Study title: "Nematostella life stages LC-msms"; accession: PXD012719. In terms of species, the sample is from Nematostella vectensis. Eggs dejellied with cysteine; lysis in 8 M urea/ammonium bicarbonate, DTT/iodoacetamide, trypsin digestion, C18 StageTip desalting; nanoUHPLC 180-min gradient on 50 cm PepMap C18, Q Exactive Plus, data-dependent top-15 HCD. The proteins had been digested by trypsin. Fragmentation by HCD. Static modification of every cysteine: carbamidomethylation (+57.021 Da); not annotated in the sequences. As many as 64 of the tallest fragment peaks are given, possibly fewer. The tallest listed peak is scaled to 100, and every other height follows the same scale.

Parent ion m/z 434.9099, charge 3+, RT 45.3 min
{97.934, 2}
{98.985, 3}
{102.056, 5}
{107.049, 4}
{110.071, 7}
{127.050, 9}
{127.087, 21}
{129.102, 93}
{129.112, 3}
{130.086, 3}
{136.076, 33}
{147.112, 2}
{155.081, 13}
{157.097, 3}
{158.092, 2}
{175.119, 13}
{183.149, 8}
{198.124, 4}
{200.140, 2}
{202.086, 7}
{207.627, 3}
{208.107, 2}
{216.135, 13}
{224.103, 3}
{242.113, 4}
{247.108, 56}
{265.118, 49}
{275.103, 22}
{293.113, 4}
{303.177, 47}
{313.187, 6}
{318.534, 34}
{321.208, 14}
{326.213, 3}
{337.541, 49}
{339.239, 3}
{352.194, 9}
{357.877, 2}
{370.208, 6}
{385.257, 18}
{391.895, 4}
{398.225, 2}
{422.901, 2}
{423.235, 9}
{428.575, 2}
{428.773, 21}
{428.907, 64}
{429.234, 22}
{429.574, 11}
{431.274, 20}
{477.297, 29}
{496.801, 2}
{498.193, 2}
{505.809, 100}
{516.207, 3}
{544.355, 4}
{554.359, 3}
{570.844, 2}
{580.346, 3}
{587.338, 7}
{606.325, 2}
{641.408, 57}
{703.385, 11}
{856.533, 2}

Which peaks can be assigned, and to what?
y10^2 505.809, p-18^3 428.907, y6 641.408, y10^3 337.541, a2 265.118, y3 303.177, y9^3 318.534, imm. Y 136.076, y9^2 477.297, p-17^3 429.234, b2-18 275.103, y8^2 428.773, int GP-28 127.087, y4 431.274, y7^2 385.257, y6^2 321.208, int GP 155.081, y1 175.119, int SK 216.135, y11^2 587.338, int PSK 313.187, int GPSK 370.208, a1 102.056, y5 544.355, int GPS 242.113, b2 293.113, y11^3 391.895, int SK-18 198.124, y4-17^2 207.627, b5-18 516.207, int GPS-18 224.103, imm. R 129.112, int KPL 339.239, y10-18^2 496.801, y8 856.533, y1-17 158.092

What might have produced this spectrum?
EYGPSKPLKGAR
Chance of being right: 99%